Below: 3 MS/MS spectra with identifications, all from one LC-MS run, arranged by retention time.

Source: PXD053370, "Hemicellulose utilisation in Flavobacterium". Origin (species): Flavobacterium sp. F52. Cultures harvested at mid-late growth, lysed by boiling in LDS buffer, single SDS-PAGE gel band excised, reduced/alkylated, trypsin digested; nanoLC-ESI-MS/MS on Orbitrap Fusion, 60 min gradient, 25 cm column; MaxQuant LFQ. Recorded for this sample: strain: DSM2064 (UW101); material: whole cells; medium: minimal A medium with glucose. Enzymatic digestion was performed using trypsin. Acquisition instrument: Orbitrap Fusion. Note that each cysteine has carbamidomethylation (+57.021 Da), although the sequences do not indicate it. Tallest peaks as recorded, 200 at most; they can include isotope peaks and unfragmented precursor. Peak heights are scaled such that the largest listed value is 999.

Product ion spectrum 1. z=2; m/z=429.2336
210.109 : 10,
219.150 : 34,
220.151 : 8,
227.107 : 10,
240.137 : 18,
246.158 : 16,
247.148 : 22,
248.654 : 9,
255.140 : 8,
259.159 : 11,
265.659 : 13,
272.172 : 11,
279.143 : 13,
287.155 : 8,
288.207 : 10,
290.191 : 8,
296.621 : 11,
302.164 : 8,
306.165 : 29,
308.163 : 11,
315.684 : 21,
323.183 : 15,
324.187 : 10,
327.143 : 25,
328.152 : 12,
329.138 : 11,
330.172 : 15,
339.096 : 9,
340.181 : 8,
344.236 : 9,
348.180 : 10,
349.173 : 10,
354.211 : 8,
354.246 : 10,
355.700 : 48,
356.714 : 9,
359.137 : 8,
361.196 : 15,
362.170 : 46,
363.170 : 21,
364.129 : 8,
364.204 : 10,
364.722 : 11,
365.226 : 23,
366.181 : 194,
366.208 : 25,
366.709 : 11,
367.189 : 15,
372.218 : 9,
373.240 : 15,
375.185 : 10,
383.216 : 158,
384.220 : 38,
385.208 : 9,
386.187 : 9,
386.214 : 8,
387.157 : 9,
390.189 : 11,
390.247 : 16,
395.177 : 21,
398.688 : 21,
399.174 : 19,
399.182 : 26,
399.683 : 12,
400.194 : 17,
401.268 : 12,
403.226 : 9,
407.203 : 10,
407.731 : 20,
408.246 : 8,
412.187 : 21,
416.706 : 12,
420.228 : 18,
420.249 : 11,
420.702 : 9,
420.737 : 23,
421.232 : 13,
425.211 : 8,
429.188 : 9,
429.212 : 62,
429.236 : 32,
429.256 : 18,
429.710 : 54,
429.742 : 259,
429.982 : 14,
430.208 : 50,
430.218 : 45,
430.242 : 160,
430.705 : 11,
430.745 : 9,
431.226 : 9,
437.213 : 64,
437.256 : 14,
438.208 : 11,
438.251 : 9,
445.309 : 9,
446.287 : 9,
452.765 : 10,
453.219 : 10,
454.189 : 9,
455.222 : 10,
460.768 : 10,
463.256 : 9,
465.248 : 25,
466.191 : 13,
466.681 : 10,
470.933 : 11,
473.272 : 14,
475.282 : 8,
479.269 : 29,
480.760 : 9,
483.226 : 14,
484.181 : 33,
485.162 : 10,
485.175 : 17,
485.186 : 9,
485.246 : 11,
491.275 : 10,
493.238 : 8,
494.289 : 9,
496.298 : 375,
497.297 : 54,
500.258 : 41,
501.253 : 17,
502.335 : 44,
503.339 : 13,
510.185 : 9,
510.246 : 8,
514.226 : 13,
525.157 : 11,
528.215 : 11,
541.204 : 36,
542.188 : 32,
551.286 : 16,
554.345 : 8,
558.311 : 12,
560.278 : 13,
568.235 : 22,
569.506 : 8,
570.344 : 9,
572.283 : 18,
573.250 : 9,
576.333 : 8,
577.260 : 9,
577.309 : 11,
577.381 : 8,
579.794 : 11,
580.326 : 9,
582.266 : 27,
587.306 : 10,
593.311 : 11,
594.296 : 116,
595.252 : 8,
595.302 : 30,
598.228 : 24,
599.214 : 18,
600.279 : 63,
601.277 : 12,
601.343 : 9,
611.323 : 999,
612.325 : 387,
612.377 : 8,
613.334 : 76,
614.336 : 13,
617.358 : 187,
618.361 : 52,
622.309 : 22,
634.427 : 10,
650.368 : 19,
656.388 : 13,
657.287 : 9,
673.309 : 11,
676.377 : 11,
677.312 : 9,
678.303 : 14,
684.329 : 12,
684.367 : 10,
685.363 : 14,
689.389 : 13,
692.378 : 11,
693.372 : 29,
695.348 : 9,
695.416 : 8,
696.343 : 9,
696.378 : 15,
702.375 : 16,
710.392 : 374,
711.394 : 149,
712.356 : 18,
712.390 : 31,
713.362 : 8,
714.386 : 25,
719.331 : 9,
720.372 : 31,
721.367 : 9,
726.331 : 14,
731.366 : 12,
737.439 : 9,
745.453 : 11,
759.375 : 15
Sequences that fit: {"FVDLHAR": "near certain, 99%"}
Chemical formula: C39H60N12O10
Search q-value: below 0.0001
Ions assigned: 246.158 is y2, 383.216 is y3, 496.298 is y4, 248.654 is y4^2+, 611.323 is y5, 306.165 is y5^2+, 710.392 is y6, 355.700 is y6^2+, 247.148 is b2, 362.170 is b3, 479.269 is y4-NH3, 240.137 is y4-NH3^2+, 593.311 is y5-H2O, 692.378 is y6-H2O, 693.372 is y6-NH3, 594.296 is b5-H2O, 219.150 is a2, 420.228 is precursor-H2O^2+, 429.236 is precursor^2+, 437.213 is internal DLHA, 465.248 is internal VDLH, 220.151 is a2 13C, 363.170 is b3 13C, 384.220 is y3 13C, 497.297 is y4 13C, 595.302 is b5-H2O 13C, 612.325 is y5 13C, 613.334 is y5 13C2, 614.336 is y5 13C3, 711.394 is y6 13C

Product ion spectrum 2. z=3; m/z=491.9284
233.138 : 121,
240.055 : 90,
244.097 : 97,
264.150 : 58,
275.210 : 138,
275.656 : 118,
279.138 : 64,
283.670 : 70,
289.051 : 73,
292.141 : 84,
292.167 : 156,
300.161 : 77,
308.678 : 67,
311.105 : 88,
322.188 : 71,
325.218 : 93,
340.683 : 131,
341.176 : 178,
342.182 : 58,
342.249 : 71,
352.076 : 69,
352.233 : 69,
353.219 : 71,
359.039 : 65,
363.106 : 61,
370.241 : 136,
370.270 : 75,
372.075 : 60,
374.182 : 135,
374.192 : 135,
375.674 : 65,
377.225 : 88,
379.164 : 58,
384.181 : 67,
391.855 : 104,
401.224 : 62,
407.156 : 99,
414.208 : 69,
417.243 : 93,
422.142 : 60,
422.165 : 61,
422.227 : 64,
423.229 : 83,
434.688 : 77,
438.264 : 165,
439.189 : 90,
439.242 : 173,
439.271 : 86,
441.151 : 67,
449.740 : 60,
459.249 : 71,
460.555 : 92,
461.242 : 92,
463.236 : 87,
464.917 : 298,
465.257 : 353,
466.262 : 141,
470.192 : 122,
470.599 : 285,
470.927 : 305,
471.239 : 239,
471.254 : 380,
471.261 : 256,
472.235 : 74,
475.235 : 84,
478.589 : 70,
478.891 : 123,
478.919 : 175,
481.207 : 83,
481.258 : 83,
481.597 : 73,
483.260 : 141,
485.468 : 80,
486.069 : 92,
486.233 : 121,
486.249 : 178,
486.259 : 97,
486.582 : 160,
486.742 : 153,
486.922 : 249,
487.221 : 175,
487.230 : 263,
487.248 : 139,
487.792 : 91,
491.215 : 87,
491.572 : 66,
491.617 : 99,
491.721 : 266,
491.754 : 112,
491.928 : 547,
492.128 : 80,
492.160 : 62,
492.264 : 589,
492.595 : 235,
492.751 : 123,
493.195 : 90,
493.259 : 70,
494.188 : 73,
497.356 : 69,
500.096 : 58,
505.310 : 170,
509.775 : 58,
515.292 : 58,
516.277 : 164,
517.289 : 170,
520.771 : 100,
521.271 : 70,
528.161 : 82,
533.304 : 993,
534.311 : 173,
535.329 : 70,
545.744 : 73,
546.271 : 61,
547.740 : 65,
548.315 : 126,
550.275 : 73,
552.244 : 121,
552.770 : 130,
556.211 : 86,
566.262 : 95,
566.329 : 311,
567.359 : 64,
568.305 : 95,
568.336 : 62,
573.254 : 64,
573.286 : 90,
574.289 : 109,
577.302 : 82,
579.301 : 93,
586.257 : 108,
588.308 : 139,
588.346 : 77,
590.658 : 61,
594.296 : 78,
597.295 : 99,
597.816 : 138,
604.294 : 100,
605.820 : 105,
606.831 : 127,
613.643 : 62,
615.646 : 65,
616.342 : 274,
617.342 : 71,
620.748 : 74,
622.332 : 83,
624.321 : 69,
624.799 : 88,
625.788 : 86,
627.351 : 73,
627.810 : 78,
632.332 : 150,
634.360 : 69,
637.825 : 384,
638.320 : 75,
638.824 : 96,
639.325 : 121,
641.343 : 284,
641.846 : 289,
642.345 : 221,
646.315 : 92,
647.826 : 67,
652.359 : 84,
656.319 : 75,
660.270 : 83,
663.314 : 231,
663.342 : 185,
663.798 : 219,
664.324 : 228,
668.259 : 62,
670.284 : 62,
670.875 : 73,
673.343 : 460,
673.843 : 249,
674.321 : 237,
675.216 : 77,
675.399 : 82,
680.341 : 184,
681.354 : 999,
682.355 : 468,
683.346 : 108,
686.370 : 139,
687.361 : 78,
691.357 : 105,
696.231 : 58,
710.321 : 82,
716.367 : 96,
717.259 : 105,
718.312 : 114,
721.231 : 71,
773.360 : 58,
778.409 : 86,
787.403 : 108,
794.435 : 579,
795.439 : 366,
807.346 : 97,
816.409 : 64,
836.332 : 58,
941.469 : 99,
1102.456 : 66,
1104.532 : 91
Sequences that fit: {"KAGLYM[Oxidation]IDQYKK": "near certain, 99%"}
Chemical formula: C67H108N16O19S
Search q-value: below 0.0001
Ions assigned: 275.210 is y2, 438.264 is y3, 566.329 is y4, 283.670 is y4^2+, 681.354 is y5, 341.176 is y5^2+, 794.435 is y6, 941.469 is y7, 471.239 is y7^2+, 1104.532 is y8, 552.770 is y8^2+, 637.825 is y10^2+, 673.343 is y11^2+, 370.241 is b4, 533.304 is b5, 680.341 is b6, 548.315 is y4-H2O, 663.342 is y5-H2O, 439.242 is y7-CH4SO^2+, 520.771 is y8-CH4SO^2+, 605.820 is y10-CH4SO^2+, 641.343 is y11-CH4SO^2+, 352.233 is b4-H2O, 353.219 is b4-NH3, 515.292 is b5-H2O, 516.277 is b5-NH3, 616.342 is b6-CH4SO, 663.314 is b6-NH3, 342.249 is a4, 505.310 is a5, 470.599 is precursor-CH4SO^3+, 486.259 is precursor-NH3^3+, 491.928 is precursor^3+, 407.156 is internal DQY, 481.207 is internal GLYM[Oxidation], 439.271 is y3 13C, 492.264 is precursor^3+ 13C, 492.595 is precursor^3+ 13C2, 521.271 is y8-CH4SO^2+ 13C, 534.311 is b5 13C, 617.342 is b6-CH4SO 13C, 641.846 is y11-CH4SO^2+ 13C, 642.345 is y11-CH4SO^2+ 13C2, 673.843 is y11^2+ 13C, 682.355 is y5 13C, 795.439 is y6 13C

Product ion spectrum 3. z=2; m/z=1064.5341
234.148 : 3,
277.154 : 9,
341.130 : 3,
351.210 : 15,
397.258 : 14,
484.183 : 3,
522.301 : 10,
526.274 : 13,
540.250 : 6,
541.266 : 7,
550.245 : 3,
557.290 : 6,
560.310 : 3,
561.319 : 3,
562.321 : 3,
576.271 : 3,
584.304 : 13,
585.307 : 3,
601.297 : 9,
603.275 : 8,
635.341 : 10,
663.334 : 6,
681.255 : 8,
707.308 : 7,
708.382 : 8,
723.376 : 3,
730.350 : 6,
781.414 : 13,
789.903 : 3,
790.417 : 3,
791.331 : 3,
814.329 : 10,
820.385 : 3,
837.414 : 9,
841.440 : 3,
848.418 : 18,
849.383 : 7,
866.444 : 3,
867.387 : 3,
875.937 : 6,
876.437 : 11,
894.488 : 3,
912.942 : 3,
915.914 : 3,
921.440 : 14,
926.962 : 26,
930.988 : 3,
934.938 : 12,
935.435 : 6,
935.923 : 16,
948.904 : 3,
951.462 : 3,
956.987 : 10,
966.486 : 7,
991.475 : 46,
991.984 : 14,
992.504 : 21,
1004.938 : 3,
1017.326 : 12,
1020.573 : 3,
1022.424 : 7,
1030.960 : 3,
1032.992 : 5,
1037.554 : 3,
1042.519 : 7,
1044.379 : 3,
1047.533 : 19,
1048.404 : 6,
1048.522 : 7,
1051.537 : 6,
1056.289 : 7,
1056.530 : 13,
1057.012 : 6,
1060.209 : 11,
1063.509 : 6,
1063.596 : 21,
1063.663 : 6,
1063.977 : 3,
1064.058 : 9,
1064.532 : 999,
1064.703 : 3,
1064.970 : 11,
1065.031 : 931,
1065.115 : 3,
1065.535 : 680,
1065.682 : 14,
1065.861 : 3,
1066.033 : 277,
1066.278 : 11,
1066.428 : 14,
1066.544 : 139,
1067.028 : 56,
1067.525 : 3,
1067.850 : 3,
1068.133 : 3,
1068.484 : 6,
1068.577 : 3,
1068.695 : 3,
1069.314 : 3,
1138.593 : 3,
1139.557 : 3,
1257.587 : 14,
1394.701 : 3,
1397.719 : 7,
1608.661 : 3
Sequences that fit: {"LYTGDLAEKDELGYYHIK": "near certain, 99%"}
Chemical formula: C98H146N22O31
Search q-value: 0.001
Ions assigned: 397.258 is y3, 560.310 is y4, 723.376 is y5, 1394.701 is y11, 789.903 is y13^2+, 875.937 is y15^2+, 277.154 is b2, 550.245 is b5, 663.334 is b6, 934.938 is b16^2+, 991.475 is b17^2+, 635.341 is a6, 1064.532 is precursor^2+, 876.437 is y15^2+ 13C, 935.435 is b16^2+ 13C, 991.984 is b17^2+ 13C, 1065.031 is precursor^2+ 13C, 1065.535 is precursor^2+ 13C2, 1066.033 is precursor^2+ 13C3